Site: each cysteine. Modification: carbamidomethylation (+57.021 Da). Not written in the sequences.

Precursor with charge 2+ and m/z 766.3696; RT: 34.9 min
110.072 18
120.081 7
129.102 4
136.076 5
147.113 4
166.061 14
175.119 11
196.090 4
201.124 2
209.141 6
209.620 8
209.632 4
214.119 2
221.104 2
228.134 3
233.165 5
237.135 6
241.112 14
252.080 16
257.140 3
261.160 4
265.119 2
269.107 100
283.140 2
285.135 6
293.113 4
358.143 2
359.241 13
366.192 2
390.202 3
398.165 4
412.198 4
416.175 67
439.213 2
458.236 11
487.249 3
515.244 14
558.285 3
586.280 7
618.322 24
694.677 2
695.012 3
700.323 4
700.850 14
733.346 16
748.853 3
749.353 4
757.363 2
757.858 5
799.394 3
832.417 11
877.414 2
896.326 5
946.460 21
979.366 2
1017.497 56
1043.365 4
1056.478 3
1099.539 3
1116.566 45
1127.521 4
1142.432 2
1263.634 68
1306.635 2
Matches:
1) MHFVANVDGSDLAR [99%]
Modifications: none; Formula: C65H102N20O21S; Monoisotopic mass: 1530.7249 Da; Error: -0.2 ppm; Explained intensity: 78%; Backbone bonds with an ion: 10 of 13; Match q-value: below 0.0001; Protein match: Glucose-6-phosphate isomerase (pgi, A0A367PP89); Location: 180-193; Species: Cupriavidus necator; Stretches of unproven order: G9-D11, L12-A13
Annotation: 269.107 [b2], 1263.634 [y12], 416.175 [b3], 1017.497 [y10], 1116.566 [y11], 618.322 [y6], 946.460 [y9], 110.072 [Imm-H], 733.346 [y7], 241.112 [a2], 700.850 [y13 2+], 515.244 [b4], 359.241 [y3], 832.417 [y8], 175.119 [y1], 120.081 [Imm-F], 586.280 [b5], 285.135 [int. HF], 757.858 [precursor-NH3 2+], 700.323 [b6], 398.165 [b3-H2O], 487.249 [a4], 799.394 [b7], 1099.539 [y11-NH3], 558.285 [a5], 257.140 [int. HF-CO], 757.363 [precursor-H2O 2+], 214.119 [int. NV]

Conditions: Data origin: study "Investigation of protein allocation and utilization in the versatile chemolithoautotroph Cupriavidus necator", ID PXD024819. Biological source: Cupriavidus necator H16. Experimental condition: strain: H16 (DSM 428); genome: GCA_000009285.2; material: whole cells; setting: chemostat steady state; medium: minimal medium, ammonium limitation (fructose carbon source); dilution rate: 0.20 per hour. Peptides were generated by digestion with trypsin. The peptide ions were fragmented by HCD; the mass spectrometer was Q Exactive HF.